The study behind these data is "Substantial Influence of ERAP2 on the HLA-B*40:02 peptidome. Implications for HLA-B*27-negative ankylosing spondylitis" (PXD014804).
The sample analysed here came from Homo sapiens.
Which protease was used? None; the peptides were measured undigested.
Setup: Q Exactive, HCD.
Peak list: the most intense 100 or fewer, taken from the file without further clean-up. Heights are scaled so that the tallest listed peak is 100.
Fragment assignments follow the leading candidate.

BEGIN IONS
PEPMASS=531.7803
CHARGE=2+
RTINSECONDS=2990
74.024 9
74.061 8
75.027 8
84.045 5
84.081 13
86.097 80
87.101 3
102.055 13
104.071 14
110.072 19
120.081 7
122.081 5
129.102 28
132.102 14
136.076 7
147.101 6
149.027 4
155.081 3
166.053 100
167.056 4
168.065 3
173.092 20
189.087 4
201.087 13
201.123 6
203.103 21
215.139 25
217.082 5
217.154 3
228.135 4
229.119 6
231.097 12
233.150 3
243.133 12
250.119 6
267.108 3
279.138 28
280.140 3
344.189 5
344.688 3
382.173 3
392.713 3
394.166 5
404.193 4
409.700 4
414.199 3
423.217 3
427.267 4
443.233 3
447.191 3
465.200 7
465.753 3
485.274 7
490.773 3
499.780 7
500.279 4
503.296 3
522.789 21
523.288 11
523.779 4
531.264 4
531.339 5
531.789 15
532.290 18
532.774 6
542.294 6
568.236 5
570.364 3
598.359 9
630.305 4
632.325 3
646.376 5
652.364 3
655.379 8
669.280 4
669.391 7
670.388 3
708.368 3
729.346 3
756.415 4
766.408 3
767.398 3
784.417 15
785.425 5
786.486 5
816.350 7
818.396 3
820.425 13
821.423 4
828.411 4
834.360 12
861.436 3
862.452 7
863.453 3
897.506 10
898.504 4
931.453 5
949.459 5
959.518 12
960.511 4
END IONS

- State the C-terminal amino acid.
  M, that is, methionine.

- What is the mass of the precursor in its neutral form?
  The expression (m/z − 1.00728) × 2 evaluates to 1061.546 Da.

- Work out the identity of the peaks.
  166.053 = y1, 86.097 = Imm-L/I, 279.138 = y2, 215.139 = a2, 784.417 = b7, 84.081 = Imm-K-NH3, 102.055 = Imm-E, 820.425 = y7, 243.133 = b2, 897.506 = b8, 598.359 = b5, 485.274 = b4, 465.200 = y4, 499.780 = prec-CH4SO²⁺, 669.391 = b6, 201.123 = internal DL-CO, 229.119 = internal DL, 394.166 = y3, 949.459 = y8, 84.045 = Imm-E-H2O, 931.453 = y8-H2O, 785.425 = b7 M+1, 427.267 = internal KNIA, 167.056 = y1 M+1, 500.279 = prec-CH4SO²⁺ M+1, 821.423 = y7 M+1, 228.135 = internal NI, 898.504 = b8 M+1, 766.408 = b7-H2O, 767.398 = b7-NH3, 670.388 = b6 M+1, 652.364 = b6-NH3, 414.199 = internal NIAD, 392.713 = b7²⁺, 447.191 = y4-H2O, 87.101 = Imm-L/I M+1, 570.364 = a5, 280.140 = y2 M+1

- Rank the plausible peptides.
  LEKNIADLM[+15.9949]
Chance of being right: 99%

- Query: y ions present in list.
  y1, y2, y3, y4, y7 and y8.

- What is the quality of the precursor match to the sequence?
  Referenced to the computed m/z of 531.7786, the error is +3.1 ppm.